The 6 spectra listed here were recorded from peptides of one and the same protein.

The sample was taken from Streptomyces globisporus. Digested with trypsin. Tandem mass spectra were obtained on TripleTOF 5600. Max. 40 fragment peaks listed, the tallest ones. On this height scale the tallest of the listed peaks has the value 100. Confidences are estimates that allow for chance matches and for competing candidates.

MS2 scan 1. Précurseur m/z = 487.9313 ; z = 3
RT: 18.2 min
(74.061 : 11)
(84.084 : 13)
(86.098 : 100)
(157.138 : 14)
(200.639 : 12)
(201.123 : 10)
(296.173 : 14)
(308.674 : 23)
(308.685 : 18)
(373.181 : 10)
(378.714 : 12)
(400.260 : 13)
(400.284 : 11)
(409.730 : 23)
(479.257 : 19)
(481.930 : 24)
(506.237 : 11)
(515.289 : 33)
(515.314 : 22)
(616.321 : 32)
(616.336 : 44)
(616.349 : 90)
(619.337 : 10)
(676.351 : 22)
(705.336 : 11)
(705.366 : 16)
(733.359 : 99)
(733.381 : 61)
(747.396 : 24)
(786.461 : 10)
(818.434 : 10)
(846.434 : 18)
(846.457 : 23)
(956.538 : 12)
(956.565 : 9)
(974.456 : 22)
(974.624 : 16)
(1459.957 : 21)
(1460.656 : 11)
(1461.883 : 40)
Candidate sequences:
- AYRDLGGLTDRPK | 0.99
Fragment assignments:
(74.061 : 11) "y1²⁺"
(84.084 : 13) "?"
(86.098 : 100) "Imm-L/I"
(157.138 : 14) "?"
(200.639 : 12) "y3²⁺"
(201.123 : 10) "?"
(296.173 : 14) "?"
(308.674 : 23) "y5²⁺"
(308.685 : 18) "?"
(373.181 : 10) "?"
(378.714 : 12) "?"
(400.260 : 13) "y3"
(400.284 : 11) "?"
(409.730 : 23) "?"
(479.257 : 19) "?"
(481.930 : 24) "precursor-H2O³⁺"
(506.237 : 11) "b4"
(515.289 : 33) "y4"
(515.314 : 22) "?"
(616.321 : 32) "?"
(616.336 : 44) "y5"
(616.349 : 90) "?"
(619.337 : 10) "?"
(676.351 : 22) "b6"
(705.336 : 11) "?"
(705.366 : 16) "?"
(733.359 : 99) "b7"
(733.381 : 61) "?"
(747.396 : 24) "?"
(786.461 : 10) "y7"
(818.434 : 10) "?"
(846.434 : 18) "?"
(846.457 : 23) "b8"
(956.538 : 12) "?"
(956.565 : 9) "y9"
(974.456 : 22) "?"
(974.624 : 16) "?"
(1459.957 : 21) "?"
(1460.656 : 11) "?"
(1461.883 : 40) "?"

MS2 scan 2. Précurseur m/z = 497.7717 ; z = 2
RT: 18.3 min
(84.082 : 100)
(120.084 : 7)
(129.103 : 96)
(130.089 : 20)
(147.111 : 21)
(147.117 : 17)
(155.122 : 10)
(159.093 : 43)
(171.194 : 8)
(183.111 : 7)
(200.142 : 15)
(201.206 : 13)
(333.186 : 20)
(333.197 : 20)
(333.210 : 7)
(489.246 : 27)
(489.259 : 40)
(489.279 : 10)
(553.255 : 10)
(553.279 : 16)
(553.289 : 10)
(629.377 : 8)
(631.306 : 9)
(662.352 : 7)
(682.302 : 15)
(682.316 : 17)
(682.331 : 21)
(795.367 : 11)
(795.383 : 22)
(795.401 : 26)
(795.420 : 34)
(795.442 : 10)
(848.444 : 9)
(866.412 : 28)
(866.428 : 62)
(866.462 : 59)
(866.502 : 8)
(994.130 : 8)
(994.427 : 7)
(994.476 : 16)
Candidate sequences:
- KAIEGYWK | 0.99
Fragment assignments:
(84.082 : 100) "Imm-K-NH3"
(120.084 : 7) "?"
(129.103 : 96) "y1-H2O"
(130.089 : 20) "?"
(147.111 : 21) "y1"
(147.117 : 17) "?"
(155.122 : 10) "?"
(159.093 : 43) "Imm-W"
(171.194 : 8) "?"
(183.111 : 7) "b2-NH3"
(200.142 : 15) "b2"
(201.206 : 13) "?"
(333.186 : 20) "?"
(333.197 : 20) "y2"
(333.210 : 7) "?"
(489.246 : 27) "?"
(489.259 : 40) "precursor-NH3²⁺"
(489.279 : 10) "?"
(553.255 : 10) "?"
(553.279 : 16) "y4"
(553.289 : 10) "?"
(629.377 : 8) "?"
(631.306 : 9) "?"
(662.352 : 7) "b6"
(682.302 : 15) "?"
(682.316 : 17) "y5"
(682.331 : 21) "?"
(795.367 : 11) "?"
(795.383 : 22) "?"
(795.401 : 26) "y6"
(795.420 : 34) "?"
(795.442 : 10) "?"
(848.444 : 9) "b7"
(866.412 : 28) "?"
(866.428 : 62) "y7"
(866.462 : 59) "?"
(866.502 : 8) "?"
(994.130 : 8) "?"
(994.427 : 7) "?"
(994.476 : 16) "?"

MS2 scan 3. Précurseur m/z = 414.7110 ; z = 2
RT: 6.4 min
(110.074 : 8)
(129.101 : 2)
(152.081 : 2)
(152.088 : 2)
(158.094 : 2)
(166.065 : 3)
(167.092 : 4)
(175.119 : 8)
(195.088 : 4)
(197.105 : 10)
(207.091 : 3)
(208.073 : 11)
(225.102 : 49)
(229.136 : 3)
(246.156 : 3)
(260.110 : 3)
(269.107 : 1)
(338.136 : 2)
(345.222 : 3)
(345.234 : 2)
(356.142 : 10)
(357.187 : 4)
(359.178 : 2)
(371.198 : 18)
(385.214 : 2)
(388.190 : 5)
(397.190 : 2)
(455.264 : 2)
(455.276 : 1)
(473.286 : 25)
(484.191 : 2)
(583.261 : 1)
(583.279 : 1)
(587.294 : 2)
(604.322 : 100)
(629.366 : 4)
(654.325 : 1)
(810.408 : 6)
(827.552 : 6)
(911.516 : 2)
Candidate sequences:
- SHMQVAR | 0.99
Fragment assignments:
(110.074 : 8) "Imm-H"
(129.101 : 2) "?"
(152.081 : 2) "?"
(152.088 : 2) "?"
(158.094 : 2) "y1-NH3"
(166.065 : 3) "?"
(167.092 : 4) "?"
(175.119 : 8) "y1"
(195.088 : 4) "?"
(197.105 : 10) "a2"
(207.091 : 3) "b2-H2O"
(208.073 : 11) "?"
(225.102 : 49) "b2"
(229.136 : 3) "?"
(246.156 : 3) "y2"
(260.110 : 3) "?"
(269.107 : 1) "internal HM"
(338.136 : 2) "?"
(345.222 : 3) "y3"
(345.234 : 2) "?"
(356.142 : 10) "b3"
(357.187 : 4) "?"
(359.178 : 2) "?"
(371.198 : 18) "y6²⁺"
(385.214 : 2) "?"
(388.190 : 5) "?"
(397.190 : 2) "?"
(455.264 : 2) "?"
(455.276 : 1) "y4-H2O"
(473.286 : 25) "y4"
(484.191 : 2) "b4"
(583.261 : 1) "b5"
(583.279 : 1) "?"
(587.294 : 2) "y5-NH3"
(604.322 : 100) "y5"
(629.366 : 4) "?"
(654.325 : 1) "?"
(810.408 : 6) "?"
(827.552 : 6) "?"
(911.516 : 2) "?"

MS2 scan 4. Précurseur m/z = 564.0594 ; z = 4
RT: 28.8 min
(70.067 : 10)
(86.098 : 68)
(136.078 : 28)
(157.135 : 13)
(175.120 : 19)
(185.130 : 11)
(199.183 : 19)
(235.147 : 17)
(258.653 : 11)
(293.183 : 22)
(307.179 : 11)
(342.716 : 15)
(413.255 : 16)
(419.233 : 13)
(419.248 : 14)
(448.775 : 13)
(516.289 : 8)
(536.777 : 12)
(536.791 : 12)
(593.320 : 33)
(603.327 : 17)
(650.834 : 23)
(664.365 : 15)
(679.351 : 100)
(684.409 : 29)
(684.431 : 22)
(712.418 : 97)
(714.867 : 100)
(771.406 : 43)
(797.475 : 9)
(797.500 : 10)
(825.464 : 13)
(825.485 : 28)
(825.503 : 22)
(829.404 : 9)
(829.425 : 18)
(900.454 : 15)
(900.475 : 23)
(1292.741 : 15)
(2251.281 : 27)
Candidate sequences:
- YVRPPVLAGDISRPEPMTVR | 0.99
Fragment assignments:
(70.067 : 10) "Imm-P"
(86.098 : 68) "Imm-L/I"
(136.078 : 28) "Imm-Y"
(157.135 : 13) "internal LA-CO"
(175.120 : 19) "y1"
(185.130 : 11) "internal LA"
(199.183 : 19) "?"
(235.147 : 17) "a2"
(258.653 : 11) "b4²⁺"
(293.183 : 22) "?"
(307.179 : 11) "b5²⁺"
(342.716 : 15) "?"
(413.255 : 16) "b7²⁺"
(419.233 : 13) "b3"
(419.248 : 14) "?"
(448.775 : 13) "b8²⁺"
(516.289 : 8) "b4"
(536.777 : 12) "y9²⁺"
(536.791 : 12) "?"
(593.320 : 33) "y10²⁺"
(603.327 : 17) "y5"
(650.834 : 23) "y11²⁺"
(664.365 : 15) "y18³⁺"
(679.351 : 100) "y12²⁺"
(684.409 : 29) "?"
(684.431 : 22) "?"
(712.418 : 97) "b6"
(714.867 : 100) "y13²⁺"
(771.406 : 43) "y14²⁺"
(797.475 : 9) "?"
(797.500 : 10) "a7"
(825.464 : 13) "?"
(825.485 : 28) "?"
(825.503 : 22) "b7"
(829.404 : 9) "?"
(829.425 : 18) "y7"
(900.454 : 15) "?"
(900.475 : 23) "?"
(1292.741 : 15) "?"
(2251.281 : 27) "?"

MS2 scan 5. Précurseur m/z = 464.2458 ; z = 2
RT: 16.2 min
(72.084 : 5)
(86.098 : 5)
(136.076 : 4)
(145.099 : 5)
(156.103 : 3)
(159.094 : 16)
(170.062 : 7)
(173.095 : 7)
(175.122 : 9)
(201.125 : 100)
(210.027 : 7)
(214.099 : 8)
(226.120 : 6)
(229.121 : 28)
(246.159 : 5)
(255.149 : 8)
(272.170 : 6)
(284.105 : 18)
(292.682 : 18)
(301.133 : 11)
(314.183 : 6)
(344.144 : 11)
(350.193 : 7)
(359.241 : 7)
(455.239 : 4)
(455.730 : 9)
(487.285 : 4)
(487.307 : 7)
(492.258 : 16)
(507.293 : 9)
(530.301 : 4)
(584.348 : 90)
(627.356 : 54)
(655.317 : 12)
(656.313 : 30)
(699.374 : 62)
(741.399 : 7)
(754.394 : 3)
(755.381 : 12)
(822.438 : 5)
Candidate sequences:
- DIDPQIAR | 0.98
Fragment assignments:
(72.084 : 5) "?"
(86.098 : 5) "Imm-L/I"
(136.076 : 4) "?"
(145.099 : 5) "?"
(156.103 : 3) "?"
(159.094 : 16) "?"
(170.062 : 7) "?"
(173.095 : 7) "?"
(175.122 : 9) "y1"
(201.125 : 100) "a2"
(210.027 : 7) "?"
(214.099 : 8) "?"
(226.120 : 6) "internal PQ"
(229.121 : 28) "b2"
(246.159 : 5) "y2"
(255.149 : 8) "?"
(272.170 : 6) "?"
(284.105 : 18) "?"
(292.682 : 18) "y5²⁺"
(301.133 : 11) "?"
(314.183 : 6) "?"
(344.144 : 11) "b3"
(350.193 : 7) "y6²⁺"
(359.241 : 7) "y3"
(455.239 : 4) "precursor-H2O²⁺"
(455.730 : 9) "precursor-NH3²⁺"
(487.285 : 4) "?"
(487.307 : 7) "y4"
(492.258 : 16) "?"
(507.293 : 9) "?"
(530.301 : 4) "?"
(584.348 : 90) "y5"
(627.356 : 54) "?"
(655.317 : 12) "?"
(656.313 : 30) "?"
(699.374 : 62) "y6"
(741.399 : 7) "?"
(754.394 : 3) "?"
(755.381 : 12) "?"
(822.438 : 5) "?"

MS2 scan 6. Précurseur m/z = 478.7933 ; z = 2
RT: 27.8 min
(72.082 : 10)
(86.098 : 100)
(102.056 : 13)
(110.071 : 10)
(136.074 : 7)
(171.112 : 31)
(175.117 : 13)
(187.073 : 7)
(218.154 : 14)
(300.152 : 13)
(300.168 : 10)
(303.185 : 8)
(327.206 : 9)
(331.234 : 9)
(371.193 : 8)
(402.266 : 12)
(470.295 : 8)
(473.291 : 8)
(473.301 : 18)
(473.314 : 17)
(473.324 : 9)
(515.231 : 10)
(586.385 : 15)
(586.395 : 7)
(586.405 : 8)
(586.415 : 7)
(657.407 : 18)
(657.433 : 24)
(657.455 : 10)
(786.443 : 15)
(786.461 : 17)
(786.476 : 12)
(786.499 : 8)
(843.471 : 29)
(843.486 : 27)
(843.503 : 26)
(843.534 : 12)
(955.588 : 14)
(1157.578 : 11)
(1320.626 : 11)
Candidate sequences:
- LGEALAALAK | 0.99
Fragment assignments:
(72.082 : 10) "?"
(86.098 : 100) "Imm-L/I"
(102.056 : 13) "Imm-E"
(110.071 : 10) "?"
(136.074 : 7) "?"
(171.112 : 31) "b2"
(175.117 : 13) "?"
(187.073 : 7) "internal GE"
(218.154 : 14) "y2"
(300.152 : 13) "b3"
(300.168 : 10) "?"
(303.185 : 8) "?"
(327.206 : 9) "internal ALAA"
(331.234 : 9) "y3"
(371.193 : 8) "b4"
(402.266 : 12) "y4"
(470.295 : 8) "?"
(473.291 : 8) "?"
(473.301 : 18) "?"
(473.314 : 17) "y5"
(473.324 : 9) "?"
(515.231 : 10) "?"
(586.385 : 15) "?"
(586.395 : 7) "y6"
(586.405 : 8) "?"
(586.415 : 7) "?"
(657.407 : 18) "?"
(657.433 : 24) "y7"
(657.455 : 10) "?"
(786.443 : 15) "?"
(786.461 : 17) "?"
(786.476 : 12) "y8"
(786.499 : 8) "?"
(843.471 : 29) "?"
(843.486 : 27) "y9"
(843.503 : 26) "?"
(843.534 : 12) "?"
(955.588 : 14) "?"
(1157.578 : 11) "?"
(1320.626 : 11) "?"

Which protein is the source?
5-methyltetrahydropteroyltriglutamate--homocysteine methyltransferase (metE, A0ABN8VG45).

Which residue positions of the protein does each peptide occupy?
KAIEGYWK (28-35), AYRDLGGLTDRPK (234-246), LGEALAALAK (256-265), DIDPQIAR (349-356), YVRPPVLAGDISRPEPMTVR (531-550), SHMQVAR (684-690).

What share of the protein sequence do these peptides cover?
Of 774 residues, they cover 66 (9%).